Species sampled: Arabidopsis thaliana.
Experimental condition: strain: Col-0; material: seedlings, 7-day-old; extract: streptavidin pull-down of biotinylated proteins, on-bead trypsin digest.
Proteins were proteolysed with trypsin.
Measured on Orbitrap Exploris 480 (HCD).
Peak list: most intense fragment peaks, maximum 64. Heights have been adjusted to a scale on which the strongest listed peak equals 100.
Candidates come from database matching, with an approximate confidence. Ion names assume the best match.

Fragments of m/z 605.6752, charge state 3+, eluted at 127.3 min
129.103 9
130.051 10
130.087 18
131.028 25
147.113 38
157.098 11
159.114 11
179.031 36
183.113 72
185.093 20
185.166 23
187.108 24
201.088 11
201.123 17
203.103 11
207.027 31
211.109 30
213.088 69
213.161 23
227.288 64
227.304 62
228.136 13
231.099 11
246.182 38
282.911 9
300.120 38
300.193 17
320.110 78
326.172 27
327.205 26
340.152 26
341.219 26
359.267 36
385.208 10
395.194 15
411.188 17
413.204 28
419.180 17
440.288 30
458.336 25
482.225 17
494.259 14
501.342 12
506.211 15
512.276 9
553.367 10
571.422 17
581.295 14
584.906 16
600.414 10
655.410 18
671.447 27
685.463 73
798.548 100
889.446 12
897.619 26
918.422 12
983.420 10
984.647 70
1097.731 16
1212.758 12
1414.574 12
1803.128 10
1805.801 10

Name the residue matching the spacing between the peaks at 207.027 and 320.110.
The spacing of 113.083 matches leucine or isoleucine (L/I), whose residue mass is 113.084.

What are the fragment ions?
y1 = 147.113 | y2 = 246.182 | y3 = 359.267 | y4 = 458.336 | y5 = 571.422 | y6 = 685.463 | y7 = 798.548 | y8 = 897.619 | y9 = 984.647 | y10 = 1097.731 | y11 = 1212.758 | y12²⁺ = 655.410 | b2 = 207.027 | b3 = 320.110 | b4 = 419.180 | b5 = 506.211 | y1-H2O = 129.103 | y1-NH3 = 130.087 | a2 = 179.031 | int SP-CO = 157.098 | int VS-CO = 159.114 | int LS-H2O = 183.113 | int SP = 185.093 | int IV-CO = 185.166 | int VS = 187.108 | int LS = 201.123 | int PD = 213.088 | int IV = 213.161 | int LN = 228.136 | int SPD = 300.120 | int IVS = 300.193 | int PDL = 326.172 | int VLN = 327.205 | int LNL = 341.219 | int SPDL = 413.204 | int VLNL = 440.288 | int PDLSV = 512.276

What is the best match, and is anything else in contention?
GC[Methylthio]IVSPDLSVLNLVIVK
Probability correct: 99%

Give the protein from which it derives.
Small ribosomal subunit protein eS6z (RPS6A, O48549), residues 101 to 117 (shared; other genes: 4).

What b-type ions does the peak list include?
b2, b3, b4 and b5.

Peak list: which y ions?
y1, y2, y3, y4, y5, y6, y7, y8, y9, y10, y11 and y12.